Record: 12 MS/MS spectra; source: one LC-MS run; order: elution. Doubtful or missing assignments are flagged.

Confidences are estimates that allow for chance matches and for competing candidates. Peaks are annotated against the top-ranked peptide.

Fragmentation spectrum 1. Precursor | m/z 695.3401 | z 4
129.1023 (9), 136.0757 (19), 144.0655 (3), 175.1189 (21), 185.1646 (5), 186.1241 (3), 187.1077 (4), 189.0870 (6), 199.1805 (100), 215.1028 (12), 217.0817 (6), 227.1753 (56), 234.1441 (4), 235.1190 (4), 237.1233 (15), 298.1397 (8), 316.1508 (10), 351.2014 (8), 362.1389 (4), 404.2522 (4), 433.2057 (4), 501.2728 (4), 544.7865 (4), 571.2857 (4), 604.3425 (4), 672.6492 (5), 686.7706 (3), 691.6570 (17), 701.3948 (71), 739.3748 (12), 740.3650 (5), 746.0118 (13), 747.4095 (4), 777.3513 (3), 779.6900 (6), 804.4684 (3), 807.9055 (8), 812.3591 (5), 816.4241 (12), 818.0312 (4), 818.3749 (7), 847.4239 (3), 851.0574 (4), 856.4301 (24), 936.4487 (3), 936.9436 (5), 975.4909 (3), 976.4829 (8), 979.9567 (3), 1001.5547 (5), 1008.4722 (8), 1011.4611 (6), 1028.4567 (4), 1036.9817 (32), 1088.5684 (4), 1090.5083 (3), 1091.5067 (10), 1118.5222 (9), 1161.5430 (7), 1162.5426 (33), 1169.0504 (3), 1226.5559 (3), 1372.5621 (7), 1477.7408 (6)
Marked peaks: y1 +R 175.1189, y5 604.3425, y6 +P 701.3948, y6^2+ 351.2014, y7 +D 816.4241, y9^2+ +GK 501.2728, y10 +S 1088.5684, y10^2+ 544.7865, y15 1477.7408, y15^2+ 739.3748, y16^2+ +H 807.9055, y17^2+ +P 856.4301, y17^3+ 571.2857, y18^2+ +C(+57.02) 936.4487, y19^2+ +S 979.9567, y20^2+ +G 1008.4722, y20^3+ 672.6492, y21^2+ +G 1036.9817, y21^3+ 691.6570, y22^2+ +Y 1118.5222, y22^3+ 746.0118, y23^2+ +T 1169.0504, y23^3+ 779.6900, y24^2+ +D 1226.5559, y24^3+ 818.0312, y25^3+ +V 851.0574, b2 +II 227.1753, y17-H2O^2+ 847.4239, y21-NH3^2+ 1028.4567, a2 199.1805, internal-GK 186.1241, internal-VD-CO 187.1077, internal-DT-CO 189.0870, internal-VD 215.1028, internal-DT 217.0817, internal-PH 235.1190, internal-VDT-H2O 298.1397, internal-VDT 316.1508, imm Y 136.0757, y18^2+ isotope 936.9436
Proposed sequence: IIVDTYGGSC(+57.02)PHGGGAFSGKDPSKVDR with an M+1 precursor
Certainty: 99%
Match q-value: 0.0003 | From protein: S-adenosylmethionine synthase (metK, A0AAI8QG96)

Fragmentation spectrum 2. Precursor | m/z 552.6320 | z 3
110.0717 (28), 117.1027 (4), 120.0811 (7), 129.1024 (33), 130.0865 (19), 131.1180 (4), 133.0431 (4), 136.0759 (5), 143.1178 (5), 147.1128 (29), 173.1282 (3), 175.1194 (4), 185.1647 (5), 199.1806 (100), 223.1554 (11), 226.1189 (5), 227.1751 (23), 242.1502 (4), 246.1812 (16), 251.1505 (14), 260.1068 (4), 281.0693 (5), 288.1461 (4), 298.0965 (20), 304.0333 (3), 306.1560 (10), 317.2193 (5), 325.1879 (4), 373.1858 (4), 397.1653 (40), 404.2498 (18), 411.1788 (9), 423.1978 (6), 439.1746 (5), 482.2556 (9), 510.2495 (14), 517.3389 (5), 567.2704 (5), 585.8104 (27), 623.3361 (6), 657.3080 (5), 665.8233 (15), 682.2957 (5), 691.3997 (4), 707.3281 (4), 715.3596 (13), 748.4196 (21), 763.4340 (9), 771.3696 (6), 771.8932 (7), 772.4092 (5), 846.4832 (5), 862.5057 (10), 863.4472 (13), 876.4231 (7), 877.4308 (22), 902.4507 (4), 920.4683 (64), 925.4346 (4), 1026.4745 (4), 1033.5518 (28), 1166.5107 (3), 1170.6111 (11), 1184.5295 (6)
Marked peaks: y1 +K 147.1128, y2 +V 246.1812, y3 +A 317.2193, y4 +S 404.2498, y5 +I 517.3389, y7 +SS 691.3997, y8 +G 748.4196, y9 +N(+0.98) 863.4472, y10 +G 920.4683, y11 +L 1033.5518, y12 +H 1170.6111, y12^2+ 585.8104, y13^2+ +C(+57.02) 665.8233, y14^2+ +V 715.3596, y15^2+ +I 771.8932, b2 +II 227.1751, b5 +VC(+57.02)H 623.3361, y1-H2O 129.1024, y1-NH3 130.0865, y10-H2O 902.4507, y13-NH3^2+ 657.3080, a2 199.1806, internal-HL-CO 223.1554, internal-HL 251.1505, internal-VC(+57.02) 260.1068, internal-C(+57.02)H 298.0965, internal-VC(+57.02)H 397.1653, internal-C(+57.02)HL 411.1788, internal-HLGN(+0.98) 423.1978, internal-IVC(+57.02)H 510.2495, imm H 110.0717, imm C(cam) 133.0431
Proposed sequence: IIVC(+57.02)HLGN(+0.98)GSSISAVK
Certainty: 99%
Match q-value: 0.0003 | From protein: Acetate kinase (ackA, A0AAI8MPH9)

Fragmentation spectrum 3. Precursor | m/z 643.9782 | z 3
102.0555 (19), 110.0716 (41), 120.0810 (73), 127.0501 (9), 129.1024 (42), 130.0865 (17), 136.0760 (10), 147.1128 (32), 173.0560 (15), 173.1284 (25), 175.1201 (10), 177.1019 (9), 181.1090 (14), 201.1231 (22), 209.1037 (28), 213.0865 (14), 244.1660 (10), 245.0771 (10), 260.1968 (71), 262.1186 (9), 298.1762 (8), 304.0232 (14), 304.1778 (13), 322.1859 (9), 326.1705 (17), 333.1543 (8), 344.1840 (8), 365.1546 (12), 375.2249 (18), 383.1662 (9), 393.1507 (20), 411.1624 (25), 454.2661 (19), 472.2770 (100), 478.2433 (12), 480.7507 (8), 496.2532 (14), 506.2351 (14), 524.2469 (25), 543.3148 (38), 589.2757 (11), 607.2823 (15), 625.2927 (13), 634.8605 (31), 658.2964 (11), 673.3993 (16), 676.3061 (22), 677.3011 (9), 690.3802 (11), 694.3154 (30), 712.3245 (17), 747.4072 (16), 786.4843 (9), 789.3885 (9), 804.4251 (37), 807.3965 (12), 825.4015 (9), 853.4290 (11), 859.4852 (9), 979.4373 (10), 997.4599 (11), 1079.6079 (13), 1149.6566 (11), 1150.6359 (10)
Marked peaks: y1 +K 147.1128, y2 +L 260.1968, y3 +N(+0.98) 375.2249, y4 +P 472.2770, y5 +A 543.3148, y6 +F 690.3802, y7 +G 747.4072, y8 +G 804.4251, b4 411.1624, b5 +I 524.2469, b6 +T 625.2927, b7 +S 712.3245, b8 +I 825.4015, b10 +GD 997.4599, b14^2+ 694.3154, y1-H2O 129.1024, y1-NH3 130.0865, y4-H2O 454.2661, b4-H2O 393.1507, b5-H2O 506.2351, b6-H2O 607.2823, b8-H2O 807.3965, b10-H2O 979.4373, a1 102.0555, a4 383.1662, a5 496.2532, internal-GD 173.0560, internal-SI-CO 173.1284, internal-SI 201.1231, internal-PN(+0.98) 213.0865, internal-DE 245.0771, internal-GGF 262.1186, internal-PN(+0.98)L 326.1705, internal-GGFA 333.1543, imm H 110.0716, imm F 120.0810
Proposed sequence: ESGHITSIGDEGGFAPN(+0.98)LK
Certainty: 99%
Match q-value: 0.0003 | From protein: Enolase (eno, A0AAI8MKV9)

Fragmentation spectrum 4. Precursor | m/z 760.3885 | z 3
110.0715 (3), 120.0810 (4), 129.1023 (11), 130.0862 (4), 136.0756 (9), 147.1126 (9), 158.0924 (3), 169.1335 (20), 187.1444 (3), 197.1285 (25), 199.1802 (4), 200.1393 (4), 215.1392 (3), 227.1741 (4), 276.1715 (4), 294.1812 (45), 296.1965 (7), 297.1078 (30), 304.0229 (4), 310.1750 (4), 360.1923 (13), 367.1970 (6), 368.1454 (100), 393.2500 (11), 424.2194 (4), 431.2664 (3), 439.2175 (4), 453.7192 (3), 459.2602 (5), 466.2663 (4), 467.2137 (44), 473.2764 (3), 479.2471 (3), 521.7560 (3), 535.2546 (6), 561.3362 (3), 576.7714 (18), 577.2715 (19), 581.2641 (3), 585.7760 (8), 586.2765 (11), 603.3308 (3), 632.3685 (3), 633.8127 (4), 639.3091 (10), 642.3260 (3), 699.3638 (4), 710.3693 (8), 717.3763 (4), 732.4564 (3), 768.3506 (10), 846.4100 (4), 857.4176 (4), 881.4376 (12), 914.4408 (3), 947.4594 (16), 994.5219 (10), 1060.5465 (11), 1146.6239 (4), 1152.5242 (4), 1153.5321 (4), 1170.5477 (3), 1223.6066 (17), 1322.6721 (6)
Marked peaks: y1 +K 147.1126, y2 +Y 310.1750, y3 +N 424.2194, y5 +SQ 639.3091, y6 +E 768.3506, y7 +L 881.4376, y8 +L 994.5219, b4 479.2471, b8^2+ 453.7192, b9^2+ +Y 535.2546, b10 +T 1170.5477, b10^2+ 585.7760, b11^2+ +I 642.3260, y1-H2O 129.1023, y1-NH3 130.0862, b10-H2O 1152.5242, b10-NH3 1153.5321, b10-H2O^2+ 576.7714, b11-NH3^2+ 633.8127, a2 158.0924, imm H 110.0715, imm Y 136.0756, b10-H2O^2+ isotope 577.2715, b10^2+ isotope 586.2765
Proposed sequence: NAHRPWGSYTILLESQNYK with an M+2 precursor
Certainty: 99%
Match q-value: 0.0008

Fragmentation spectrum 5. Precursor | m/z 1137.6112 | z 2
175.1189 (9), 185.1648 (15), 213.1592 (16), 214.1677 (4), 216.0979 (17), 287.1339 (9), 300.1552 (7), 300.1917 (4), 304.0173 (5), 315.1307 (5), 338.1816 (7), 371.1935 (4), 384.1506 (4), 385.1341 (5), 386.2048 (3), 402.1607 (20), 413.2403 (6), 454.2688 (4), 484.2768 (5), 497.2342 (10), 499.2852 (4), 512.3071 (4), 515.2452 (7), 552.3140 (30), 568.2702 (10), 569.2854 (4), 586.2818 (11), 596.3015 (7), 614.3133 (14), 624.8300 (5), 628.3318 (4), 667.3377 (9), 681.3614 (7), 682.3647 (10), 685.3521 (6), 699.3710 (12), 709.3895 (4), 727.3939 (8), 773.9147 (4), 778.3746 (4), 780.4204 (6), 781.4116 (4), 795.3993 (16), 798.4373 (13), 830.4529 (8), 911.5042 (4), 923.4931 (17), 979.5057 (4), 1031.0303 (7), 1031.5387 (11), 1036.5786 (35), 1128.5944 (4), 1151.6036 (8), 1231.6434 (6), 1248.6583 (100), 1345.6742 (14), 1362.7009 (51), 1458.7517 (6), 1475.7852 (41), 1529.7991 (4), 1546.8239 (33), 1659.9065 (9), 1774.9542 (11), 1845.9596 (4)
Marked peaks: y1 +R 175.1189, y2 +Y 338.1816, y4 +TI 552.3140, y5 +D 667.3377, y6 +Q 795.3993, y7 +K 923.4931, y8 +L 1036.5786, y9 +D 1151.6036, y10 +P 1248.6583, y10^2+ 624.8300, y11 +N 1362.7009, y12 +L 1475.7852, y13 +A 1546.8239, y13^2+ 773.9147, y14 +L 1659.9065, y14^2+ 830.4529, y16 +AD 1845.9596, y18^2+ +SQ 1031.0303, b2 +LV 213.1592, b3 +S 300.1917, b5 +QA 499.2852, b6 +D 614.3133, b7 +L 727.3939, b8 +A 798.4373, y6-NH3 778.3746, y11-NH3 1345.6742, y12-NH3 1458.7517, y13-NH3 1529.7991, b6-H2O 596.3015, b7-H2O 709.3895, b8-H2O 780.4204, b8-NH3 781.4116, a2 185.1648, precursor-NH3^2+ 1128.5944, internal-SQ 216.0979, internal-SQA 287.1339, internal-ADL 300.1552, internal-QAD 315.1307, internal-ADLA 371.1935, internal-VSQA 386.2048, internal-SQAD 402.1607, internal-DLAL 413.2403, internal-PDLK 454.2688, y18^2+ isotope 1031.5387
Proposed sequence: LVSQADLALNPDLKQDTIYR with an M+1 precursor
Certainty: 99%
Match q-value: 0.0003 | From protein: Saccharopine dehydrogenase (LYS1, A0AAI8QG28)

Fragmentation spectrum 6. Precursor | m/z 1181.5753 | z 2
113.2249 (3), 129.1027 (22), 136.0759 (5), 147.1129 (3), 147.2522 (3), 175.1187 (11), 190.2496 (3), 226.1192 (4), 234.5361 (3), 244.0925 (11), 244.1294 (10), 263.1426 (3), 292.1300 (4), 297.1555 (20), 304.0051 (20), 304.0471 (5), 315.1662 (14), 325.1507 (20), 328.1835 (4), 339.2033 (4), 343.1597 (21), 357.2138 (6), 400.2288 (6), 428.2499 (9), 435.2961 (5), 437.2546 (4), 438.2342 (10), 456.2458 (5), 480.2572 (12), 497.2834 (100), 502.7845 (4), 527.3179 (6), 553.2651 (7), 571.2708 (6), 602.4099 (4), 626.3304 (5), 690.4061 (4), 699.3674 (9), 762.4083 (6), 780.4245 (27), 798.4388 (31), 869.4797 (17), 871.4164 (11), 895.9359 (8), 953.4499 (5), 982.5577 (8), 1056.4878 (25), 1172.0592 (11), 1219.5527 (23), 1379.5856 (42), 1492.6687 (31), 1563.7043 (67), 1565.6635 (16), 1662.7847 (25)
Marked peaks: y1 +R 175.1187, y4 +PGA 400.2288, y5 +P 497.2834, y6 +E 626.3304, y8 +MN 871.4164, y10 +GQ 1056.4878, y11 +Y 1219.5527, y12 +C(+57.02) 1379.5856, y13 +L 1492.6687, y14 +A 1563.7043, y15 +V 1662.7847, y16^2+ +K 895.9359, y17^2+ +D 953.4499, b3 +EGG 244.0925, b4 +V 343.1597, b5 +L 456.2458, b6 +D 571.2708, b7 +K 699.3674, b8 +V 798.4388, b9 +A 869.4797, b10 +L 982.5577, y5-NH3 480.2572, b4-H2O 325.1507, b5-H2O 438.2342, b6-H2O 553.2651, b8-H2O 780.4245, a4 315.1662, a5 428.2499, precursor-H2O^2+ 1172.0592, internal-PGA 226.1192, internal-DK 244.1294, internal-LDK 357.2138, imm Y 136.0759
Proposed sequence: EGGVLDKVALC(+57.02)YGQMNEPPGAR with an M+1 precursor
Certainty: 99%
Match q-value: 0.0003 | From protein: ATP synthase subunit beta (atpD, A0AAI8QH18)

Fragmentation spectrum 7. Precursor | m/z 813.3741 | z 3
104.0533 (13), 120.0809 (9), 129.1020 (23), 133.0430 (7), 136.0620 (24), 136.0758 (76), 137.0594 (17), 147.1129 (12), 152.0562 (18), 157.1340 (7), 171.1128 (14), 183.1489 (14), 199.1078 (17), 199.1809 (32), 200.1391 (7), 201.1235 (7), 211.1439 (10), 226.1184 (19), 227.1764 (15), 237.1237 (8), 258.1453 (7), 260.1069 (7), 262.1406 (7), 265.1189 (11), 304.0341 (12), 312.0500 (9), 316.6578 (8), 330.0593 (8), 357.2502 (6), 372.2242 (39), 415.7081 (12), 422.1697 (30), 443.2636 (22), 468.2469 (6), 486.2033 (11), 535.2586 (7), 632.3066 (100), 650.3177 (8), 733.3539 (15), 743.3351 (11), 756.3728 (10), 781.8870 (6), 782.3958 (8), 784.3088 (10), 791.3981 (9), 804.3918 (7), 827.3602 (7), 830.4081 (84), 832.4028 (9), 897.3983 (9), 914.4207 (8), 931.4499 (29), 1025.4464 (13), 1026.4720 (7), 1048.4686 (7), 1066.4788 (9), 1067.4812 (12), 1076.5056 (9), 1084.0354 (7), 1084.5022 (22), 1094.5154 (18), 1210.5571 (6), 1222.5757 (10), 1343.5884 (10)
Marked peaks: y1 +K 147.1129, y2 +D 262.1406, y3 +C(+57.02) 422.1697, y4 +L 535.2586, y5 +P 632.3066, y5^2+ 316.6578, y6 +T 733.3539, y7 +P 830.4081, y7^2+ 415.7081, y8 +T 931.4499, y9 +Y 1094.5154, y11 +GA 1222.5757, b2 +LL 227.1764, b12 1084.5022, b15 +MGA 1343.5884, y1-H2O 129.1020, y8-NH3 914.4207, y9-H2O 1076.5056, b5-H2O 468.2469, b12-H2O 1066.4788, a2 199.1809, internal-TP-CO 171.1128, internal-PL-CO 183.1489, internal-TP 199.1078, internal-LS 201.1235, internal-PL 211.1439, internal-YT-CO 237.1237, internal-LSG 258.1453, internal-MGA 260.1069, internal-YT 265.1189, internal-PLC(+57.02)D 486.2033, imm M 104.0533, imm C(cam) 133.0430, imm Y 136.0758, b12-H2O isotope 1067.4812
Proposed sequence: LLSGDN(+0.98)GPNTGGMGAYTPTPLC(+57.02)DK with an M+1 precursor
Certainty: 75%
Other candidates: LLSGDNGPN(+0.98)TGGMGAYTPTPLC(+57.02)DK with an M+1 precursor (15%)
From protein: Phosphoribosylamine--glycine ligase (purD, A0AAI8QGD7)

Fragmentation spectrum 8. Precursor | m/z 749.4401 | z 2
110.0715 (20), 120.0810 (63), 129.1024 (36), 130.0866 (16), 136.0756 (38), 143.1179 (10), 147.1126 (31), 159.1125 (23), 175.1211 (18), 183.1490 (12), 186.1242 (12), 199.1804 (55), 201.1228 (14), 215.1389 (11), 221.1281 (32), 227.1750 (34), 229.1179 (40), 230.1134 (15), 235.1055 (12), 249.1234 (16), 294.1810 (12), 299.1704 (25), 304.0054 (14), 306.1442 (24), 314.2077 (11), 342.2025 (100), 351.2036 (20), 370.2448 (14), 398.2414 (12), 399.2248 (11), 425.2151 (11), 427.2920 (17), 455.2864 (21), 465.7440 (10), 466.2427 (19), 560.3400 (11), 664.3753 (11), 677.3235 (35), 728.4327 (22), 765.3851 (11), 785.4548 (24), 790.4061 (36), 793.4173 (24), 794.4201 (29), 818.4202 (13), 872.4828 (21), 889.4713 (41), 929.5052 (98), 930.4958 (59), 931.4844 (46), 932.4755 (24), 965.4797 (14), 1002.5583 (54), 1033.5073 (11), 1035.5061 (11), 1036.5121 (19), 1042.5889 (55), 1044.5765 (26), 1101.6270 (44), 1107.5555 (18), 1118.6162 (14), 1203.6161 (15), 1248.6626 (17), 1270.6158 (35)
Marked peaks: y1 +K 147.1126, y5 560.3400, y7 +PA 728.4327, y8 +G 785.4548, y9 +S 872.4828, y10 +G 929.5052, y11 +I 1042.5889, b2 +LD 229.1179, b3 +I 342.2025, b4 +I 455.2864, y1-H2O 129.1024, y1-NH3 130.0866, b12-H2O 1118.6162, a2 201.1228, a3 314.2077, a4 427.2920
Proposed sequence: LDIIIGSGPAAQTLK with an M+1 precursor
Certainty: 99%
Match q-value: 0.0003 | From protein: Holliday junction branch migration complex subunit RuvB (ruvB, A0AAI8QHR1)

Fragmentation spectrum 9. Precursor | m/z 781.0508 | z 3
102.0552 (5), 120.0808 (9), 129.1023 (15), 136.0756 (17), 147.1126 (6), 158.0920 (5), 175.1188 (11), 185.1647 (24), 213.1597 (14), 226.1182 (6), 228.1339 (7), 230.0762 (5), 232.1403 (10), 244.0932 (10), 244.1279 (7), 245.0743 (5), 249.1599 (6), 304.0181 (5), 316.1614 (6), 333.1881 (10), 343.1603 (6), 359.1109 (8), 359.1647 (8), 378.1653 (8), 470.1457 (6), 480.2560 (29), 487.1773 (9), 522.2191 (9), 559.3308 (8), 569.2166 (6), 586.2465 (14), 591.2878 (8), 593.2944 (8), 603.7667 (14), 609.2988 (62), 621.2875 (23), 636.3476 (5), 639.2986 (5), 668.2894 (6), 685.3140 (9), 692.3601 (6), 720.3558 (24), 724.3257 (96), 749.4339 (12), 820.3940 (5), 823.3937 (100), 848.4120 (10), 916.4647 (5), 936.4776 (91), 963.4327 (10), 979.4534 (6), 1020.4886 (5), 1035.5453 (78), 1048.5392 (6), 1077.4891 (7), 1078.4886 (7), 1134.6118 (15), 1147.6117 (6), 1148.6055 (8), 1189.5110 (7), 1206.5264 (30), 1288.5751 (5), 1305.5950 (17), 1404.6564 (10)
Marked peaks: y1 +R 175.1188, y2 +G 232.1403, y3 +T 333.1881, y4 +F 480.2560, y5 +E 609.2988, y6 +D 724.3257, y7 +V 823.3937, y8 +I 936.4776, y9 +V 1035.5453, y10 +V 1134.6118, b2 +DK 244.1279, b4 +DY 522.2191, b5 +V 621.2875, b6 +V 720.3558, b7 +Q 848.4120, b8 +D 963.4327, b9 +N 1077.4891, b10 +E 1206.5264, b10^2+ 603.7667, b11 +V 1305.5950, b12 +V 1404.6564, y1-NH3 158.0920, y3-NH3 316.1614, y5-H2O 591.2878, b2-H2O 226.1182, b11-NH3 1288.5751, a5 593.2944, a6 692.3601, internal-VI-CO 185.1647, internal-VI 213.1597, internal-VQ 228.1339, internal-DN 230.0762, internal-QD 244.0932, internal-DE 245.0743, internal-VQD 343.1603, internal-DYV 378.1653, internal-QDNE 487.1773, imm E 102.0552, imm F 120.0808, imm Y 136.0756, b9 isotope 1078.4886
Proposed sequence: DKDYVVQDNEVVIVDEFTGR with an M+1 precursor
Certainty: 98%
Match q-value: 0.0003 | From protein: Protein translocase subunit SecA (secA, A0AAI8MM41)

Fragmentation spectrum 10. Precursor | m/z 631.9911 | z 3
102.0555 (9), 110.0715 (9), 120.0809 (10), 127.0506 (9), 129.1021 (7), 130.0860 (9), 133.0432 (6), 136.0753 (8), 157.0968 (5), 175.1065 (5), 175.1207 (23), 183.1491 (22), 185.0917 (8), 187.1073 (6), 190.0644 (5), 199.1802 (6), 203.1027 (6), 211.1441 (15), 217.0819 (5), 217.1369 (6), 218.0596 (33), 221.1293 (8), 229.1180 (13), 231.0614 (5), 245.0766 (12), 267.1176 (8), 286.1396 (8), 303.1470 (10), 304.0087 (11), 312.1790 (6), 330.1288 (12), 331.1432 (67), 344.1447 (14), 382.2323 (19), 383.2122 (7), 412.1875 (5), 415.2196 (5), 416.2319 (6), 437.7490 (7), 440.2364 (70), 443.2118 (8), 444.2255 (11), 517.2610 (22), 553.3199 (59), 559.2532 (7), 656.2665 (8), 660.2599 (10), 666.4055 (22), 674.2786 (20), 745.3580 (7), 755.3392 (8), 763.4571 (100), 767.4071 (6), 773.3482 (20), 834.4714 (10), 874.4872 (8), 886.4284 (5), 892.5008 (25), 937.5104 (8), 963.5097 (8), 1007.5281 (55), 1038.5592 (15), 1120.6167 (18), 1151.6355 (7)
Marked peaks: y1 +R 175.1207, y2 +H 312.1790, y3 +A 383.2122, y4 +G 440.2364, y5 +I 553.3199, y6 +L 666.4055, y7 +P 763.4571, y7^2+ 382.2323, y8 +E 892.5008, y9 +D 1007.5281, y10 +I 1120.6167, b2 +C(+57.02)G 218.0596, b3 +L 331.1432, b4 +I 444.2255, b5 +D 559.2532, b6 +D 674.2786, b7 +V 773.3482, b8 +I 886.4284, y8-H2O 874.4872, y8-H2O^2+ 437.7490, b6-H2O 656.2665, b7-H2O 755.3392, a1 133.0432, a2 190.0644, a3 303.1470, a4 416.2319, a7 745.3580, internal-PL-CO 183.1491, internal-PL 211.1441, internal-DE-CO 217.0819, internal-ID 229.1180, internal-DD 231.0614, internal-DE 245.0766, internal-DDV 330.1288, internal-IDD 344.1447, internal-IDDV 443.2118, imm E 102.0555, imm H 110.0715
Proposed sequence: C(+57.02)GLIDDVIDEPLIGAHR with an M+1 precursor
Certainty: 99%
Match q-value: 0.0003 | From protein: Acetyl-coenzyme A carboxylase carboxyl transferase subunit alpha (accA, A0AAI8MML1)

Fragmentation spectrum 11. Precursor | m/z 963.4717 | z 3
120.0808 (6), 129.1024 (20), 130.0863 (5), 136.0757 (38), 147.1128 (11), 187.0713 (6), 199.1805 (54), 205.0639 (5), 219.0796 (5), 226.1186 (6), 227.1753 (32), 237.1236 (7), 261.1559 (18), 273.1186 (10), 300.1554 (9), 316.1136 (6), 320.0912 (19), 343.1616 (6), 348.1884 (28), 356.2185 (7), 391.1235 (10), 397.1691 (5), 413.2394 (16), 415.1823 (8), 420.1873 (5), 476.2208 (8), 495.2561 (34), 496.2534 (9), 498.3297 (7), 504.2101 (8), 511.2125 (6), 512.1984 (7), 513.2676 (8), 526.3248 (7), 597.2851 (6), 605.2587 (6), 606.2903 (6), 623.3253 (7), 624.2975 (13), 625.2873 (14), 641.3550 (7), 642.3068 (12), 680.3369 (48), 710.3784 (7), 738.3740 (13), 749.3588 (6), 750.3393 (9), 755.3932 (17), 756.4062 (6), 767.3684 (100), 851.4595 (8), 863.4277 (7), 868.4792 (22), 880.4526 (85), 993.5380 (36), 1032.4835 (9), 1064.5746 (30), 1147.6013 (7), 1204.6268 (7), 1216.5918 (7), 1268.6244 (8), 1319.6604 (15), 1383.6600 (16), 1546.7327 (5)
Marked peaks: y1 +K 147.1128, y2 +N 261.1559, y3 +S 348.1884, y4 +F 495.2561, y6 +GQ 680.3369, y7 +S 767.3684, y8 +L 880.4526, y9 +L 993.5380, y10 +A 1064.5746, y12 +GM(+15.99) 1268.6244, y13 +N(+0.98) 1383.6600, y14 +Y 1546.7327, b2 +LI 227.1753, b3 +E 356.2185, b4 +G 413.2394, b5 +L 526.3248, b6 +D 641.3550, b7 +N 755.3932, b8 +I 868.4792, y1-H2O 129.1024, y1-NH3 130.0863, y5-NH3 606.2903, y7-H2O 749.3588, y7-NH3 750.3393, y8-NH3 863.4277, y12-CH4SO 1204.6268, y13-CH4SO 1319.6604, b7-NH3 738.3740, b8-NH3 851.4595, a2 199.1805, a5 498.3297, internal-EG 187.0713, internal-GM(+15.99) 205.0639, internal-M(+15.99)A 219.0796, internal-GNT 273.1186, internal-IEG 300.1554, internal-N(+0.98)GM(+15.99) 320.0912, internal-LDN 343.1616, internal-EGLD 415.1823, internal-SGQF 420.1873, imm F 120.0808, imm Y 136.0757
Proposed sequence: LIEGLDNIGNTTTYN(+0.98)GM(+15.99)ALLSGQFSNK
Certainty: 90%
From protein: Flagellin (flaA_1, A0AAI8MLL7)

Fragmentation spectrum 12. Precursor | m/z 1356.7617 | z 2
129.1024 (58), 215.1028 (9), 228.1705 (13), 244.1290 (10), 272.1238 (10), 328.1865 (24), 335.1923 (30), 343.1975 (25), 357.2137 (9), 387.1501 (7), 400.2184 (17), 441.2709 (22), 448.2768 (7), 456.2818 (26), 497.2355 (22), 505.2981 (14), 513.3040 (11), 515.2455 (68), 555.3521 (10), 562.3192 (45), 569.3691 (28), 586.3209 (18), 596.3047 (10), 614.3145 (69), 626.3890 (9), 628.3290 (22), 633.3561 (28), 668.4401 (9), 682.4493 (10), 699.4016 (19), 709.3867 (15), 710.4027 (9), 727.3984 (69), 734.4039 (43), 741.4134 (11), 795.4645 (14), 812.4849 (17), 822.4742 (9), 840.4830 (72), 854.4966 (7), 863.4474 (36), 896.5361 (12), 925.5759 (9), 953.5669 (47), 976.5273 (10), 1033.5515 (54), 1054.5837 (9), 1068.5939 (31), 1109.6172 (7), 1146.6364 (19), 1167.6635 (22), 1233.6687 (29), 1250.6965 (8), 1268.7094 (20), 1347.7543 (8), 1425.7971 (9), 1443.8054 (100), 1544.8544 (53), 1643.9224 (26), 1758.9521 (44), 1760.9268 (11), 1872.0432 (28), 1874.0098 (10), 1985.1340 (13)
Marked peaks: y3 +STK 335.1923, y4 +I 448.2768, y5 +G 505.2981, y6 +G 562.3192, y7 +A 633.3561, y8 +T 734.4039, y9 +E 863.4474, y10 +I 976.5273, y11 +G 1033.5515, y12 +L 1146.6364, y13 +S 1233.6687, y15 +PL 1443.8054, y16 +T 1544.8544, y17 +V 1643.9224, y18 +D 1758.9521, y19 +L 1872.0432, y20 +L 1985.1340, b3 +GDV 272.1238, b4 +K 400.2184, b5 +D 515.2455, b6 +V 614.3145, b7 +L 727.3984, b8 +L 840.4830, b9 +L 953.5669, b10 +D 1068.5939, b11 +V 1167.6635, b12 +T 1268.7094, y1-H2O 129.1024, y15-H2O 1425.7971, b5-H2O 497.2355, b6-H2O 596.3047, b7-H2O 709.3867, b12-H2O 1250.6965, a3 244.1290, a6 586.3209, a7 699.4016, a8 812.4849, a9 925.5759, precursor-NH3^2+ 1347.7543, internal-DV 215.1028, internal-VK 228.1705, internal-DVL 328.1865, internal-DVK 343.1975, internal-DVLL 441.2709, internal-KDVL 456.2818
Proposed sequence: GDVKDVLLLDVTPLSLGIETAGGISTK with an M+1 precursor
Certainty: 99%
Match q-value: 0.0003 | From protein: Chaperone protein DnaK (dnaK, A0AAI8MM49)

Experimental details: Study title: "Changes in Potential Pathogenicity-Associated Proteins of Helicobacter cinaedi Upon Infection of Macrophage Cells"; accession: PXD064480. The sample was taken from Helicobacter cinaedi CCUG 18818 = ATCC BAA-847. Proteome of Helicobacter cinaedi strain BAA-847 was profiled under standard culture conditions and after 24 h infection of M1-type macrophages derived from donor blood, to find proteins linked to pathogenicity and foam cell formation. Sample details: strain: ATCC BAA-847. Proteins were subjected to digestion with trypsin. Instrument | Q Exactive HF.